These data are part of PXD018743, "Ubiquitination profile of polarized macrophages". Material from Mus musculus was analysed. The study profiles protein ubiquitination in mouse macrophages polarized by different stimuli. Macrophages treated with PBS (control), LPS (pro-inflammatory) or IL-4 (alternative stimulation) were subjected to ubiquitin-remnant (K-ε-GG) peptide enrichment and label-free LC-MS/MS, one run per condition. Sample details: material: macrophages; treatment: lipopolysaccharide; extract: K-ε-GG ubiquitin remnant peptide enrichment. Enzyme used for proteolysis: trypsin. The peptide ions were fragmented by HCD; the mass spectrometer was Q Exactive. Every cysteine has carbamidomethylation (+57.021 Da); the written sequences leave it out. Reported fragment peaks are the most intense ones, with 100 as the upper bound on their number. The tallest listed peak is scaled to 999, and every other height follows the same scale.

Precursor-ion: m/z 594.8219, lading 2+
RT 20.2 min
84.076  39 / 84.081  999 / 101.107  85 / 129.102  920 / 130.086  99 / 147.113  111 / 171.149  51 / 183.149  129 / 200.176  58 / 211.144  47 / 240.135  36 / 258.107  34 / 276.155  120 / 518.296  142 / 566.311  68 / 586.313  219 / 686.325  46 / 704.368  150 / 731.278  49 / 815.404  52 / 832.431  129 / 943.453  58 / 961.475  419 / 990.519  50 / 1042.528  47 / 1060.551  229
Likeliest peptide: KVEQWK[GG]EK - 99%
Modified residues: a diglycine remnant of ubiquitin on K6 | Elemental formula: C53H85N15O16 | Calculated monoisotopic mass: 1187.6299 Da | Mass error: -0.5 ppm | Intensity explained: 90% | Protein match: Polycomb group protein ASXL1 (Asxl1, P59598) | Protein positions: 346-353 | Species: Mus musculus | Neutral mass: 1187.629 Da | Order not shown by the fragments: none
Matched peaks:
84.081 → K-NH3 immonium
101.107 → a_1
129.102 → y_1-H2O
130.086 → y_1-NH3
147.113 → y_1
200.176 → a_2
211.144 → b_2-NH3
258.107 → internal-EQ
276.155 → y_2
518.296 → y_3
586.313 → parent-NH3++
686.325 → internal-EQWK[GG]
704.368 → y_4
815.404 → y_5-NH3
832.431 → y_5
943.453 → y_6-H2O
961.475 → y_6
1042.528 → b_7
1060.551 → y_7